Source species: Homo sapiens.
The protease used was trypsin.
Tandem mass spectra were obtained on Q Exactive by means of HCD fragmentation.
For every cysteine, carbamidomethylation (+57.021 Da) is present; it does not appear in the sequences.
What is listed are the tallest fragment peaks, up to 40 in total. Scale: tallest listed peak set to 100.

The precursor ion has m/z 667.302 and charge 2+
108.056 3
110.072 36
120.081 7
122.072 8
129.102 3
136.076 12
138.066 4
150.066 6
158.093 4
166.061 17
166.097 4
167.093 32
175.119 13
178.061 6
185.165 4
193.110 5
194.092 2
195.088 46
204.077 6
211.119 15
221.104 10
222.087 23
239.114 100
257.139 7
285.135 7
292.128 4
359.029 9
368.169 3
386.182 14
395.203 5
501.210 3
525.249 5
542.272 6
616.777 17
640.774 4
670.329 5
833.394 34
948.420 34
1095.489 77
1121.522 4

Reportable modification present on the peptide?
No, there is none to report.

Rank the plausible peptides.
THFDYQFGYR (99%)

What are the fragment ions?
239.114 -> b2+, 1095.489 -> y8+, 110.072 -> H immonium, 948.420 -> y7+, 833.394 -> y6+, 616.777 -> y9++, 211.119 -> a2+, 386.182 -> b3+, 175.119 -> y1+, 136.076 -> Y immonium, 221.104 -> b2-H2O+, 120.081 -> F immonium, 285.135 -> int(HF), 257.139 -> int(HF-CO), 542.272 -> y4+, 670.329 -> y5+, 525.249 -> y4-NH3+, 395.203 -> y3+, 158.093 -> y1-NH3+, 292.128 -> int(YQ), 501.210 -> b4+, 368.169 -> b3-H2O+

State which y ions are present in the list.
y1, y3, y4, y5, y6, y7, y8 and y9.

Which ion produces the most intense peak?
The peak at m/z 239.114 is the ion b2+, which here means the first 2 residues (TH), charge 1+.

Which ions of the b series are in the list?
b2, b3 and b4.

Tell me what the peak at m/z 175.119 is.
That peak, m/z 175.119, is y1+: the last residue (R), charge 1+.